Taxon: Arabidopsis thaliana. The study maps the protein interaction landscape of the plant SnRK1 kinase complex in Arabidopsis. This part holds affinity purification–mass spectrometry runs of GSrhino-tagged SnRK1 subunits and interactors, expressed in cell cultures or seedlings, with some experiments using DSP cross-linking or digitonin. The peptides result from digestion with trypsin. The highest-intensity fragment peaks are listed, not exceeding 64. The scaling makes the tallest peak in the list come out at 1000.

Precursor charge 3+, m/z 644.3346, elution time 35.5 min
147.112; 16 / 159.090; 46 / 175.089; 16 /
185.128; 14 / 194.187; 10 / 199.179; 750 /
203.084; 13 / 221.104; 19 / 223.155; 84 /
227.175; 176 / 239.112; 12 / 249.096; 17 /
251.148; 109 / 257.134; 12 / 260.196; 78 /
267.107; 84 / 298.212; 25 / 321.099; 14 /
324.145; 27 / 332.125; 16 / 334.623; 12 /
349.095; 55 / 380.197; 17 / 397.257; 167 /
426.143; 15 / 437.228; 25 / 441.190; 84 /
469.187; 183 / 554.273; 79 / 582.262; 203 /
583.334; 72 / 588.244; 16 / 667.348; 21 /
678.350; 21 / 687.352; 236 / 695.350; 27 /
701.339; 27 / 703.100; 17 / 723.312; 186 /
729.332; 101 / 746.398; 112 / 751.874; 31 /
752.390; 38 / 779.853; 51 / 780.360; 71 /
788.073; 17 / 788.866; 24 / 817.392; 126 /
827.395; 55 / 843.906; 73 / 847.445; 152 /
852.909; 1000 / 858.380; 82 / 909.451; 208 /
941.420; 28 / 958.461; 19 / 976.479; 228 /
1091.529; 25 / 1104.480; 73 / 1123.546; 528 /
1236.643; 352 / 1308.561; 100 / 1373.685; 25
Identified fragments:
147.112: y1
260.196: y2
397.257: y3
583.334: y4
746.398: y5
847.445: y6
976.479: y7
1123.546: y8
1236.643: y9
1373.685: y10
687.352: y10++
751.874: y11++
817.392: y12++
852.909: y13++
909.451: y14++
227.175: b2
298.212: b3
695.350: b6
678.350: y10-H2O++
843.906: y13-H2O++
827.395: b13-H2O++
199.179: a2
175.089: int. AM-CO
185.128: int. IA
203.084: int. AM
223.155: int. HL-CO
239.112: int. EH-CO
249.096: int. EH-H2O
251.148: int. HL
267.107: int. EH
324.145: int. WH
332.125: int. AME
437.228: int. WHL
469.187: int. AMEH
159.090: imm. W
Match: LIAMEHLFETYWHLK
Certainty: 99%
Runners-up: -
Theoretical neutral mass: 1929.9811 Da; Error: +0.4 ppm; Precursor neutral mass: 1929.982 Da